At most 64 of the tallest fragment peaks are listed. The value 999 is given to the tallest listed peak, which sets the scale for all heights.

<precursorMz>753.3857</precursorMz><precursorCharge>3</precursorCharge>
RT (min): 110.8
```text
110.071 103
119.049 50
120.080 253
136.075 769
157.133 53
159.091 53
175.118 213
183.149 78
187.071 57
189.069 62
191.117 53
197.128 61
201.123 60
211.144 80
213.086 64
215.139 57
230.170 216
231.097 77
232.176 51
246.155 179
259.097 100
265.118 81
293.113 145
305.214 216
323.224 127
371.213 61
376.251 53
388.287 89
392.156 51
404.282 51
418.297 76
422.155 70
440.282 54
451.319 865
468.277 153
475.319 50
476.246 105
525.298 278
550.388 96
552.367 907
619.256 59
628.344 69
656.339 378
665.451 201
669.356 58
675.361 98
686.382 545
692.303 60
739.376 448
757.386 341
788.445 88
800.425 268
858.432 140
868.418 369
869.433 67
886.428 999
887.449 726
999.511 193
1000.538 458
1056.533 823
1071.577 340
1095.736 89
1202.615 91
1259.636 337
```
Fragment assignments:
175.118: y1 +R
246.155: y2 +A
476.246: y4 +TE
686.382: y6 +PL
800.425: y7 +N
887.449: y8 +S
1000.538: y9 +L
1071.577: y10 +A
1202.615: y11 +M
1259.636: y12 +G
468.277: b1 +[TMTpro]-Y
525.298: b2 +G
656.339: b3 +M
757.386: b4 +T
886.428: b5 +E
999.511: b6 +I
1056.533: b7 +G
669.356: y6-NH3
858.432: y16-H2O 2+
739.376: b4-H2O
868.418: b5-H2O
440.282: a1
628.344: a3
183.149: PL-CO internal
189.069: GM internal
197.128: LT-H2O internal
201.123: LS internal
211.144: PL internal
213.086: TE-H2O internal
215.139: LT internal
231.097: TE internal
136.075: Imm-Y
305.214: whole tag
Sequences that fit:
* [TMTpro]-YGMTEIGMALSNPLTEAR (0.99)
Modified residues: a TMTpro tag on the N-terminus
Chemical formula: C91[13C]7H161N23[15N]2O31S2
Error: -2.4 ppm
Explained intensity: 68%
Bonds covered: 15 of 17
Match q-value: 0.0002
Protein: Malonate--CoA ligase ACSF3, mitochondrial (Acsf3, Q3URE1)
Residues: 355-372
Taxon: Mus musculus
Precursor neutral mass: 2257.135 Da
Residues whose order the peaks leave open: P13-L14, T15-E16

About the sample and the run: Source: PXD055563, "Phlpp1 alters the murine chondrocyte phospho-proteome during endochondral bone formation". Material from Mus musculus was analysed. Conditions of this sample: material: chondrocytes; extract: total protein (unenriched); fraction: 10. Proteolytic enzyme: trypsin. Instrument for these spectra: Orbitrap Fusion Lumos.